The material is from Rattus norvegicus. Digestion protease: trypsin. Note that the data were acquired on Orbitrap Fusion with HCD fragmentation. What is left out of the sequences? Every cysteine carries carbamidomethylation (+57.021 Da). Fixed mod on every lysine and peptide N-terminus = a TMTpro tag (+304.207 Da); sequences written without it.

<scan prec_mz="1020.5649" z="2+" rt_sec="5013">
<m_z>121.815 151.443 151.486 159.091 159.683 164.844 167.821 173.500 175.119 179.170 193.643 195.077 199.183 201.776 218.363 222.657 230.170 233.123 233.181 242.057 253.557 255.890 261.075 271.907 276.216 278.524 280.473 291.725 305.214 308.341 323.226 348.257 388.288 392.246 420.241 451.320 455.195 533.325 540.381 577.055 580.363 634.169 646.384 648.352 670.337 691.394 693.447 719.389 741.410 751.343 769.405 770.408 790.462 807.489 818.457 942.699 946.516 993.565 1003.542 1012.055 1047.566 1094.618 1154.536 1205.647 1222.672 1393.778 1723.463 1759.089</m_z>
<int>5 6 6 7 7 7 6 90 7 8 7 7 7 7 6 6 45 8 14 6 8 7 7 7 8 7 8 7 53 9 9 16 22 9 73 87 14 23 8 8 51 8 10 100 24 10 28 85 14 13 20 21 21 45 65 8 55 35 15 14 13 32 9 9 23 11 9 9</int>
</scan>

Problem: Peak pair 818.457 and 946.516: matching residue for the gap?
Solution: They sit 128.059 apart, and that matches glutamine (Q) (residue mass 128.059).

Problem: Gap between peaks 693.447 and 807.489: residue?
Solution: They sit 114.042 apart, and that matches asparagine (N) (residue mass 114.043).

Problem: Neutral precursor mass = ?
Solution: 2039.115 Da. Working: subtract the proton mass 1.00728 from the m/z, then multiply by 2.

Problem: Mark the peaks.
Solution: 451.320 [y1]; 580.363 [y2]; 693.447 [y3]; 807.489 [y4]; 993.565 [y5]; 1094.618 [y6]; 1222.672 [y7]; 420.241 [b1]; 533.325 [b2]; 648.352 [b3]; 719.389 [b4]; 818.457 [b5]; 946.516 [b6]; 1047.566 [b7]; 790.462 [y4-NH3]; 1205.647 [y7-NH3]; 392.246 [a1]; 691.394 [a4]; 1012.055 [p-NH3(2+)]; 159.091 [immonium W]; 305.214 [intact tag]

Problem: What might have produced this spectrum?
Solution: DIDAVQTWNLEK
Probability correct: 0.99
Alternative assignments: none

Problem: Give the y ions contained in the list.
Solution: y1, y2, y3, y4, y5, y6 and y7.

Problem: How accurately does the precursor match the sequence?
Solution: Error -1.6 ppm vs. calculated m/z 1020.5665.

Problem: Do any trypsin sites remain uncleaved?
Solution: No.

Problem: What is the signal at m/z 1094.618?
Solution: The m/z 1094.618 peak is y6, meaning the last 6 residues (TWNLEK), charge 1+.